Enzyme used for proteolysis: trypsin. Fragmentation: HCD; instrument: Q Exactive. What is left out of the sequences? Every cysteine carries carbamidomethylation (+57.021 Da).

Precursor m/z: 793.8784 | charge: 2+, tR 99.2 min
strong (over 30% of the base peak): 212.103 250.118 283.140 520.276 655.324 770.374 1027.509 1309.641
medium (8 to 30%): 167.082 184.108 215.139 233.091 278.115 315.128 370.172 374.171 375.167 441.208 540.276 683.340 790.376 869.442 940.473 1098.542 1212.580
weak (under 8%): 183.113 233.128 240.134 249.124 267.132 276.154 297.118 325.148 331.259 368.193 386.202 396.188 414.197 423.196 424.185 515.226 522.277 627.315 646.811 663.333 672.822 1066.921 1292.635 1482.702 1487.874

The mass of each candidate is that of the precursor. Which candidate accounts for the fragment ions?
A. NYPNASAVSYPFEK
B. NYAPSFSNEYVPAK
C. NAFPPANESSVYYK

Best fit: A
Matched b and y fragment ions: 13 for A, 3 for B and 0 for C.

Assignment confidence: very strong, 99%
Peak identities:
  276.154 y2+
  520.276 y4+
  683.340 y5+
  770.374 y6+
  869.442 y7+
  940.473 y8+
  1027.509 y9+
  1098.542 y10+
  1212.580 y11+
  1309.641 y12+
  655.324 y12++
  278.115 b2+
  375.167 b3+
  1292.635 y12-NH3+
  646.811 y12-NH3++
  250.118 a2+
  184.108 int PN-CO
  212.103 int PN
  283.140 int PNA
  370.172 int PNAS
  374.171 int PFE
  441.208 int PNASA
  540.276 int PNASAV